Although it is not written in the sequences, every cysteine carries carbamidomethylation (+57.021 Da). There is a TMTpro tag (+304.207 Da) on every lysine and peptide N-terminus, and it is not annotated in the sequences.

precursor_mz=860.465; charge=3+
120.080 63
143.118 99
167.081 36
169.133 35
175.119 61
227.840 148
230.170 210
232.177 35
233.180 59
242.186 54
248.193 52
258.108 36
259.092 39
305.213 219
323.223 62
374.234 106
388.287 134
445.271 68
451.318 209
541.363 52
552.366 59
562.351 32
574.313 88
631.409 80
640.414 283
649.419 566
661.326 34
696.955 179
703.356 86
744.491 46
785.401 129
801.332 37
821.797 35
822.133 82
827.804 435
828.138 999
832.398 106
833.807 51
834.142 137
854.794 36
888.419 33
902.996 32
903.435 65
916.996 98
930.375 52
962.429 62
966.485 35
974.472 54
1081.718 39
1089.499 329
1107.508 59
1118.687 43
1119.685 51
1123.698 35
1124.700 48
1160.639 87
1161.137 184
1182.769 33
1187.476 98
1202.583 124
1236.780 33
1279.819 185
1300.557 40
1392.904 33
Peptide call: S(ph)AEEEAADLPTKPTK
How sure: 99%
Mods: phosphorylation on S1 | Calculated monoisotopic mass: 2578.3713 Da | Share of listed intensity explained: 67% | Source protein: PEST proteolytic signal-containing nuclear protein (PCNP, Q8WW12) | Position in protein: 53-67 | Order not fixed by the main ion series: S1-E4, A6-D8
Interpreted peaks: 451.318 = y1, 552.366 = y2, 649.419 = y3, 1081.718 = y4, 541.363 = y4^2+, 1182.769 = y5, 1279.819 = y6, 640.414 = y6^2+, 1392.904 = y7, 696.955 = y7^2+, 801.332 = b4, 930.375 = b5, 1187.476 = b8, 1300.557 = b9, 631.409 = y3-H2O, 445.271 = b2-H3PO4, 574.313 = b3-H3PO4, 703.356 = b4-H3PO4, 832.398 = b5-H3PO4, 903.435 = b6-H3PO4, 974.472 = b7-H3PO4, 1089.499 = b8-H3PO4, 1202.583 = b9-H3PO4, 916.996 = b12-H3PO4^2+, 827.804 = precursor-H3PO4^3+, 854.794 = precursor-NH3^3+, 258.108 = internal AAD, 259.092 = internal EE, 744.491 = internal LPTK, 305.213 = whole tag, 828.138 = precursor-H3PO4^3+ isotope

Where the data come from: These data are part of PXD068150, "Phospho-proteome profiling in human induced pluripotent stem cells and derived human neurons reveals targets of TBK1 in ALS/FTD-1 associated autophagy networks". The sample comes from Homo sapiens. Sample conditions: method: TMTpro 18-plex, Orbitrap HCD MS2. Proteolytic enzyme: trypsin. Spectra were acquired by HCD fragmentation.